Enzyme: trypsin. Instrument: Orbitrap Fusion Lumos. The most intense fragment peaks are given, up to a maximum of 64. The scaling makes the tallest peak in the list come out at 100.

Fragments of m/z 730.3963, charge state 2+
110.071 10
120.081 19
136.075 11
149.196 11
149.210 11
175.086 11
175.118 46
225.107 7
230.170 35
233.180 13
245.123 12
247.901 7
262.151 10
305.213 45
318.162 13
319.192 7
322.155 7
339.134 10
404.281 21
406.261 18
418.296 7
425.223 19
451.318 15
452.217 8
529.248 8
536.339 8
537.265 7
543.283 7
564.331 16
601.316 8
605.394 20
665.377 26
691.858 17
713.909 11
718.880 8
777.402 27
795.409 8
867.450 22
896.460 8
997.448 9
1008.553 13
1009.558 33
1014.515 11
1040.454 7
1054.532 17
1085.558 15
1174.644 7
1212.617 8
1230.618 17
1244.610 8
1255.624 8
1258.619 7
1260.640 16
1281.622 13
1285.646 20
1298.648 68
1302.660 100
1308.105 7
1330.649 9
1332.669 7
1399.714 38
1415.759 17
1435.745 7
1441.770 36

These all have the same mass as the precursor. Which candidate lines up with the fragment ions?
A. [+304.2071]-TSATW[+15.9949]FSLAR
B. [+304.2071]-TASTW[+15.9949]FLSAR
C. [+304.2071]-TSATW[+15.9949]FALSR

Option C. Matched b and y ions stand at 9 for A, 9 for B and 11 for C.

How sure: highly likely, 90%
Peak annotations: y1 at 175.118, whole tag at 305.213, y6-H2O at 777.402, b4 at 665.377, b5 at 867.450, F immonium at 120.081, b1 at 406.261, y9 at 1054.532, b3 at 564.331, b7 at 1085.558, y2-NH3 at 245.123, b6 at 1014.515, y2 at 262.151, a3 at 536.339, y7 at 896.460, y6 at 795.409